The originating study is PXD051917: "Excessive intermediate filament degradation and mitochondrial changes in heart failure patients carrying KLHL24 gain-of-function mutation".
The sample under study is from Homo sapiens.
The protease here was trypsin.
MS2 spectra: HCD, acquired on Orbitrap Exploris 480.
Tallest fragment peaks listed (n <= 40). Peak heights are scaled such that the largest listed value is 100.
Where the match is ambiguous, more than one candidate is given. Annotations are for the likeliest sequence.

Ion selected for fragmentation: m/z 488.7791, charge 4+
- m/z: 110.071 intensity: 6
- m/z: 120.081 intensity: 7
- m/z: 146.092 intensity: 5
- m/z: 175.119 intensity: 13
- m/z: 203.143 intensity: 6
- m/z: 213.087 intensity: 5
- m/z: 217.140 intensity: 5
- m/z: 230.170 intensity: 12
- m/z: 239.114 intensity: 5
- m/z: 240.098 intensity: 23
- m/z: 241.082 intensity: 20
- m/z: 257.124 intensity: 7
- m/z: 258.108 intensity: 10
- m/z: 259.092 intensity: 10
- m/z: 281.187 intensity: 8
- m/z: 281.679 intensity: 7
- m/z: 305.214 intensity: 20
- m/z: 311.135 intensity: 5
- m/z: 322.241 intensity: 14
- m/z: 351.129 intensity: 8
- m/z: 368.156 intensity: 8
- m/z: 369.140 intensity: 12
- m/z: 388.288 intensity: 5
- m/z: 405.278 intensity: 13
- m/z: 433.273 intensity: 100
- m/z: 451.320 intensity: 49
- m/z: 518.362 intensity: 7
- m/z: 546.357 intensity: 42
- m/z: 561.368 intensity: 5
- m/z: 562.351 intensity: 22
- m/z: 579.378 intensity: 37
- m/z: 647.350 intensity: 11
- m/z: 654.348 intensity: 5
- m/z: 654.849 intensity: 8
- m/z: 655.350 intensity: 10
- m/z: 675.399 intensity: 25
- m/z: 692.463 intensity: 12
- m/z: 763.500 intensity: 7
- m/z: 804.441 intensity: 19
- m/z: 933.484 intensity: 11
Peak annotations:
- b1, 433.273
- y1, 451.320
- b2, 546.357
- y2, 579.378
- b3, 675.399
- EQ-H2O internal, 240.098
- y2-NH3, 562.351
- whole tag, 305.214
- EE-H2O internal, 241.082
- b4, 804.441
- a1, 405.278
- y3, 692.463
- b5, 933.484
- EQ internal, 258.108
- EE internal, 259.092
- y2-NH3²⁺, 281.679
- a2, 518.362
- y4, 763.500
- QQ internal, 257.124
- y2-H2O, 561.368
Candidate peptides:
  (tmtpro)-QLEEEQQALQK(tmtpro)	0.99
Elemental formula: C72[13C]14H144N18[15N]4O28; Monoisotopic mass: 1951.0872 Da; Mass error: +0.1 ppm; Intensity explained: 74%; Bonds covered: 9 of 10; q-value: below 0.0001; Protein: Tropomyosin beta chain (TPM2, P07951); Location: 38-48; Organism: Homo sapiens; Order not shown by the fragments: none